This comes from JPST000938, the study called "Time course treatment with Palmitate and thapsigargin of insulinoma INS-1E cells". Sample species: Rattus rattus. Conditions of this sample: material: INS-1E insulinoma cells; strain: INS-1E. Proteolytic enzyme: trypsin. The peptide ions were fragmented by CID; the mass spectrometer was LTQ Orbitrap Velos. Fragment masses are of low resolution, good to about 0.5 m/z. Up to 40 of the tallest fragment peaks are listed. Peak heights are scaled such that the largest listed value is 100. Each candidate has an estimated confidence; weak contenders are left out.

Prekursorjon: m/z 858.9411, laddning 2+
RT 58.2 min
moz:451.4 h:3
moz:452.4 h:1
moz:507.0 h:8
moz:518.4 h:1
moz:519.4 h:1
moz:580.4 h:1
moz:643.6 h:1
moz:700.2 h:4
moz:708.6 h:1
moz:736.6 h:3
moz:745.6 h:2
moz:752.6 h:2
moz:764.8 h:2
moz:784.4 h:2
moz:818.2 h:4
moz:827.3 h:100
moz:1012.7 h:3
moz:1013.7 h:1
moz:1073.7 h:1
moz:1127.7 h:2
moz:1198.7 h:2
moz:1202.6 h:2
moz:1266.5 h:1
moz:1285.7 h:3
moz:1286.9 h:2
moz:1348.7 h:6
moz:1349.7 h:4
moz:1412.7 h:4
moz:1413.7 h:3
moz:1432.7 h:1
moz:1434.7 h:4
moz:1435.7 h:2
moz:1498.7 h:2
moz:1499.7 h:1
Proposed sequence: (ac)-M(ox)ELSADYLREK(itraq8) - 90%
Modified residues: acetylation on the N-terminus, oxidation on M1 and an iTRAQ 8-plex tag on K11
Elemental formula: C67[13C]7H121N18[15N]O25S
Explained intensity: 17%
Residues the ladder does not order: M1-E2, S4-A5, Y7-L8
Fragment annotation: 451.4 (y1); 452.4 (y1 M+1); 507.0 (y5^2); 580.4 (y2); 700.2 (y9^2); 736.6 (y3); 1012.7 (y5); 1013.7 (y5 M+1); 1127.7 (y6); 1285.7 (y8); 1286.9 (y8 M+1)